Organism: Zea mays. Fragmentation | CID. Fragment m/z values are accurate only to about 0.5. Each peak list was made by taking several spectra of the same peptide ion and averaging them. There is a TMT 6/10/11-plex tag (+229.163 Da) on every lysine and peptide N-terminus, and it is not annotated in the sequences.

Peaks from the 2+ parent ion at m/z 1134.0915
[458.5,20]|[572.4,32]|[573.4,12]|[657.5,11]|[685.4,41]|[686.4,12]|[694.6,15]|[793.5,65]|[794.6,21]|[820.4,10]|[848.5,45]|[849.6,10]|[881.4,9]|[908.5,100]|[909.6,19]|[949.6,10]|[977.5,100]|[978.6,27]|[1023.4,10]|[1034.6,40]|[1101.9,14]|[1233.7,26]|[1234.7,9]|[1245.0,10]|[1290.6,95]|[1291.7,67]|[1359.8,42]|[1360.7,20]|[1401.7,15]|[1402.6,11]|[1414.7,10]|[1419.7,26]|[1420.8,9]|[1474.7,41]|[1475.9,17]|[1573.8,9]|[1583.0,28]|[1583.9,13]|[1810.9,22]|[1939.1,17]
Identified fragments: 694.6 [y6+], 793.5 [y7+ +V], 908.5 [y8+ +D], 1023.4 [y9+ +D], 1233.7 [y11+ +PL], 1290.6 [y12+ +G], 1419.7 [y13+ +E], 1583.0 [y14+ +Y], 1939.1 [y17+ +ENL], 458.5 [b2+ +VE], 572.4 [b3+ +N], 685.4 [b4+ +L], 848.5 [b5+ +Y], 977.5 [b6+ +E], 1034.6 [b7+ +G], 1359.8 [b10+ +PLD], 1474.7 [b11+ +D], 1573.8 [b12+ +V], 1401.7 [y13-H2O+], 657.5 [a4+], 820.4 [a5+], 949.6 [a6+], 573.4 [b3+ isotope], 686.4 [b4+ isotope], 794.6 [y7+ isotope], 849.6 [b5+ isotope], 909.6 [y8+ isotope], 978.6 [b6+ isotope], 1234.7 [y11+ isotope], 1291.7 [y12+ isotope], 1360.7 [b10+ isotope], 1402.6 [y13-H2O+ isotope], 1420.8 [y13+ isotope], 1583.9 [y14+ isotope]
Putative IDs:
1) VENLYEGPLDDVYATAIR, secure
PTMs: only the fixed ones
Theoretical neutral mass: 2266.1684 Da
Matched intensity: 93%
Residues whose order the peaks leave open: P8-L9, Y13-R18